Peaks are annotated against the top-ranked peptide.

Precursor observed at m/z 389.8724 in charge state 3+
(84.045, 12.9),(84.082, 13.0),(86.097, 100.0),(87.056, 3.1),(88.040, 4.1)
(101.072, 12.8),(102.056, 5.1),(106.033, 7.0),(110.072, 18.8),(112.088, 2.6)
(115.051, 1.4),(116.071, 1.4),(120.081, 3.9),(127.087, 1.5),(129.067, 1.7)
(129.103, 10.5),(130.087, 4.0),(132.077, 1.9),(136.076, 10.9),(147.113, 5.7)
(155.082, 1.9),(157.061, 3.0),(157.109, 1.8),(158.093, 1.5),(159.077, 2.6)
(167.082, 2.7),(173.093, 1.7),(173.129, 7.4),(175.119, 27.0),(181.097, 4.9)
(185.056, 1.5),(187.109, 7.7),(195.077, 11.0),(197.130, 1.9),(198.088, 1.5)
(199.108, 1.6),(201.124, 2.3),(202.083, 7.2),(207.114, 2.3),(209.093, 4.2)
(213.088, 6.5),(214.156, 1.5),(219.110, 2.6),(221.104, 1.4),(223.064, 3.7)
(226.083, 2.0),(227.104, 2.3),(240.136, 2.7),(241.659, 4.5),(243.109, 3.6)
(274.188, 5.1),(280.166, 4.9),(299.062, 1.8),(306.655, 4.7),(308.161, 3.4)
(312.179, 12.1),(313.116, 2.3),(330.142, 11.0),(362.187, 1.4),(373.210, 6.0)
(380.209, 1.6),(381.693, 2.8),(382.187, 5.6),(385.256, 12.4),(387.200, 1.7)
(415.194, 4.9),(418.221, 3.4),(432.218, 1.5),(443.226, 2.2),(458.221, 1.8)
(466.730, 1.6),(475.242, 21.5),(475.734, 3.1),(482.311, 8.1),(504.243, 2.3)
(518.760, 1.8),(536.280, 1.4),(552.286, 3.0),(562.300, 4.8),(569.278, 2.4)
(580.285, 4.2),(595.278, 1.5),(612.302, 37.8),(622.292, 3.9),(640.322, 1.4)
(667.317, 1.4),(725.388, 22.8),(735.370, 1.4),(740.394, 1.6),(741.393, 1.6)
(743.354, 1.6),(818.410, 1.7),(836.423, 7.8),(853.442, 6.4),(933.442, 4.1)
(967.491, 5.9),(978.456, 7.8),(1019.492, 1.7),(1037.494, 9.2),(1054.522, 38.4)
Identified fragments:
mz,ion
175.119,y1 +R
312.179,y2 +H
475.242,y3 +Y
612.302,y4 +H
306.655,y4^2
725.388,y5 +L
853.442,y6 +Q
967.491,y7 +N
1054.522,y8 +S
201.124,b2 +IS
443.226,b4 +NQ
157.109,y1-18
158.093,y1-17
595.278,y4-17
836.423,y6-17
475.734,y7-17^2
1037.494,y8-17
518.760,y8-18^2
173.129,a2
202.083,int. SN
243.109,int. NQ
330.142,int. SNQ
84.045,immonium Q-17
86.097,immonium L/I
87.056,immonium N
101.072,immonium Q
110.072,immonium H
112.088,immonium R-17
136.076,immonium Y
What it could be:
1. ISNQLHYHR (99%)
Precursor error: +0.8 ppm | Matched intensity: 61% | Backbone bonds with an ion: 8 of 8 | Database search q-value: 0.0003 | Protein: mannose-1-phosphate guanylyltransferase (HWQ14_12995, A0A7H8UFG3) | Location: 388-396 | Observed mass: 1166.595 Da

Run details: Taxon: Enterobacter cloacae. The sample: strain: ATCC 23355; material: cell lysate; extract: streptavidin enrichment of click-labelled proteins. The proteins underwent trypsin digestion. Mass spectrometer: Q Exactive Plus. Fragments with a clear isotope pattern were recalculated as singly charged ions.